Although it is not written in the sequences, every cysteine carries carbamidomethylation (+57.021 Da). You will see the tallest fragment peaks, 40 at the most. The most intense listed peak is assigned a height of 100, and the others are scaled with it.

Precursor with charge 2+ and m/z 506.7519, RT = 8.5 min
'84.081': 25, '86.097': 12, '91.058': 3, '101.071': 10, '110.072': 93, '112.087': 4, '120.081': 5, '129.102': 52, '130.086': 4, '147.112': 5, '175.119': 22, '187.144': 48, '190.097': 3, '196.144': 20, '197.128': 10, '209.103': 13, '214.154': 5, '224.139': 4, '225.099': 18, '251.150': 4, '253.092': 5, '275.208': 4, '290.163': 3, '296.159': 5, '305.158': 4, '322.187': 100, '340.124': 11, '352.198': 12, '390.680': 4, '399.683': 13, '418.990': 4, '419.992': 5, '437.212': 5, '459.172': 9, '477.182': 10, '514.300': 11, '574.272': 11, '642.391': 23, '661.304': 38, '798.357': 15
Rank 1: TLHSHDFR
Certainty: 0.99
Elemental formula: C44H65N15O13
Calculated monoisotopic mass: 1011.4886 Da
Mass error: +0.6 ppm
Explained intensity: 68%
Neutral mass: 1011.489 Da
Assignments: y1 = 175.119 | y2 = 322.187 | y3 = 437.212 | y4 = 574.272 | y5 = 661.304 | y6 = 798.357 | y6++ = 399.683 | b3 = 352.198 | y2-NH3 = 305.158 | y6-H2O++ = 390.680 | b2-H2O = 197.128 | a2 = 187.144 | int HS = 225.099 | int LH = 251.150 | int HD = 253.092 | int SHD = 340.124 | int HSHD = 477.182 | imm L/I = 86.097 | imm H = 110.072 | imm R-NH3 = 112.087 | imm F = 120.081

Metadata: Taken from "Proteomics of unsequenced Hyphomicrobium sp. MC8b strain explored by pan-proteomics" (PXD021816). The biological source of the sample is Hyphomicrobium sp. MC8b. Cell pellets lysed in LDS buffer with bead beating; short SDS-PAGE, single gel band in-gel trypsin digestion; nanoLC C18 90-min gradient on Q Exactive HF, Top20 data-dependent HCD, label-free quantification. Conditions of this sample: strain: MC8b; material: cells; medium: mineral minimal medium; time: exponential phase; genome: PRJEB40967. The digestion used trypsin. Tandem mass spectra were obtained on Q Exactive HF.